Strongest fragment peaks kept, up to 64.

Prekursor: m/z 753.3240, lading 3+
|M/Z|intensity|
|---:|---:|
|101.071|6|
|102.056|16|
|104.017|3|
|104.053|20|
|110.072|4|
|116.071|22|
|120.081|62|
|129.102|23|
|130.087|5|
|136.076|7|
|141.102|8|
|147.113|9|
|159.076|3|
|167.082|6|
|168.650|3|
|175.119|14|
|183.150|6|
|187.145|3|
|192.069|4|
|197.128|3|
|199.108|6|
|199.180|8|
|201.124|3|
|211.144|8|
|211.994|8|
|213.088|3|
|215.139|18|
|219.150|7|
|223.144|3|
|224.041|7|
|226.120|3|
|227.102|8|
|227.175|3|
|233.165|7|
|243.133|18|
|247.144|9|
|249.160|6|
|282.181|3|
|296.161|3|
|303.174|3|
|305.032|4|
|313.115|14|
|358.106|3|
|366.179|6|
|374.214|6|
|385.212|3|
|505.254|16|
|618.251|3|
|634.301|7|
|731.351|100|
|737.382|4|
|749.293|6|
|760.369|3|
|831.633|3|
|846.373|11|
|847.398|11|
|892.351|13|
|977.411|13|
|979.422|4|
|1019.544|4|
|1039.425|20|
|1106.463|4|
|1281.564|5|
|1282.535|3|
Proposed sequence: KMDENME[Methyl]FLEMDPEMAQR, probability 90%
PTMs: methylation on E7
Theoretical neutral mass: 2256.9523 Da
Precursor error: -1.0 ppm
Explained intensity: 61%
Cleavages seen: 13 of 17
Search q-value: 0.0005
Order not fixed by the main ion series: K1-N5
Matched peaks: y6 = 731.35; immonium F = 120.08; immonium M = 104.05; b8 = 1039.43; int LE = 243.13; int LE-CO = 215.14; immonium E = 102.06; y4 = 505.25; y1 = 175.12; y8 = 977.41; b7 = 892.35; y7 = 846.37; int PE = 227.10; y5 = 634.30; b6 = 749.29; immonium Q = 101.07; int PE-CO = 199.11; y6^2 = 366.18; y3 = 374.21; b10 = 1281.56; y9 = 1106.46; int DP = 213.09; b5 = 618.25; y2 = 303.17

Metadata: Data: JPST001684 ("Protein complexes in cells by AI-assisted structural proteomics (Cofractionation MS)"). Derived from Bacillus subtilis subsp. subtilis str. 168. The sample: strain: 168. The protease here was trypsin. The mass spectrometer was Q Exactive.